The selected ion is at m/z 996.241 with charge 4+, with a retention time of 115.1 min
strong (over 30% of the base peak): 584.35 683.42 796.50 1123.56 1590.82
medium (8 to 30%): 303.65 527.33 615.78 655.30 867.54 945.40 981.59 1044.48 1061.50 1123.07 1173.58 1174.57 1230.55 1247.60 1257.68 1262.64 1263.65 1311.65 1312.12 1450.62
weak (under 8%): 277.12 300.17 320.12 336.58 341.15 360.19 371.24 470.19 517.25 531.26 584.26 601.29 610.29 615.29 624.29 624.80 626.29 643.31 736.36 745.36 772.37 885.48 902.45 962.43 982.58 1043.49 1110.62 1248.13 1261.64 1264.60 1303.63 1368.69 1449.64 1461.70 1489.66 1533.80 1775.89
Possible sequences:
- QSGGKGQFGDVWIEFTPNEEGKGFEFENAIVGGVVPR, very high
Mods: none | Protein: Elongation factor G (fusA, Q8DVV4) | Protein positions: 498-534 | Organism: Streptococcus mutans | Residues the ladder does not order: Q1-Q7, F8-D10, P17-K22, F24-E25, G33-V34, V35-R37
Peak identities:
mz,ion
371.24,y3
527.33,y5
584.35,y6
683.42,y7
796.50,y8
867.54,y9
981.59,y10
1110.62,y11
1257.68,y12
1533.80,y14
1590.82,y15
1123.07,y21^2
1173.58,y22^2
1311.65,y24^2
643.31,b7
962.43,b10
1061.50,b11
531.26,b11^2
1247.60,b12
624.29,b12^2
745.36,b14^2
626.29,b7-NH3
772.37,b8-H2O
945.40,b10-NH3
1043.49,b11-H2O
1044.48,b11-NH3
1230.55,b12-NH3
615.29,b12-H2O^2
615.78,b12-NH3^2
736.36,b14-H2O^2
300.17,int WI
320.12,int FGD
341.15,int PNE
470.19,int PNEE

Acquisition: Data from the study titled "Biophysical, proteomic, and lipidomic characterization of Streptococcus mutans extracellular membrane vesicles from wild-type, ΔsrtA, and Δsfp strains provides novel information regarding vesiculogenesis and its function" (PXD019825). The sample was obtained from Streptococcus mutans serotype C. Digestion: trypsin. Analysis was carried out on Q Exactive HF.